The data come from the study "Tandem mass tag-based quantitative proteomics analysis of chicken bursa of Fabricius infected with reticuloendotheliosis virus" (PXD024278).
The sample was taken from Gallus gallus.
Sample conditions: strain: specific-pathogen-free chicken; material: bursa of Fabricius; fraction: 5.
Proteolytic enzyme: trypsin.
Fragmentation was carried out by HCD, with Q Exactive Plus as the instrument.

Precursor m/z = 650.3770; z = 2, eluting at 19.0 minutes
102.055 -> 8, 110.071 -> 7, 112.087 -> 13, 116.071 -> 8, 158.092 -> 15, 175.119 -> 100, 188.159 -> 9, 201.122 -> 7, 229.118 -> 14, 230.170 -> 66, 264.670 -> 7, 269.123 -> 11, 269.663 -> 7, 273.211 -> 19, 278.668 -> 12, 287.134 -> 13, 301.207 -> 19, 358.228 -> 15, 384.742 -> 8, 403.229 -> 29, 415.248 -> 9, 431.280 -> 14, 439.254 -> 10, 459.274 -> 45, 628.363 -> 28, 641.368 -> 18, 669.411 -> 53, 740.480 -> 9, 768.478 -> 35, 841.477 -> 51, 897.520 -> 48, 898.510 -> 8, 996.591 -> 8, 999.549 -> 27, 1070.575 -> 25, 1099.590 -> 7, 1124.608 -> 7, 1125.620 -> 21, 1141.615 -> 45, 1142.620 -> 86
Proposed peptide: [TMT6plex]-AGTPLVEVER (99%)
Molecular formula: C54[13C]4H99N14[15N]O18
Precursor neutral mass: 1298.739 Da
Residues whose order the peaks leave open: P4-L5
Peak labels:
  102.055 immonium E
  112.087 immonium R-NH3
  158.092 y1-NH3
  175.119 y1
  201.122 internal-VE-CO
  229.118 internal-VE
  230.170 whole tag
  273.211 a1
  287.134 y2-NH3
  301.207 b1
  358.228 b2
  403.229 y3
  431.280 a3
  439.254 internal-PLVE
  459.274 b3
  641.368 p-H2O^2+
  669.411 b5
  740.480 a6
  768.478 b6
  841.477 y7
  897.520 b7
  996.591 b8
  999.549 y9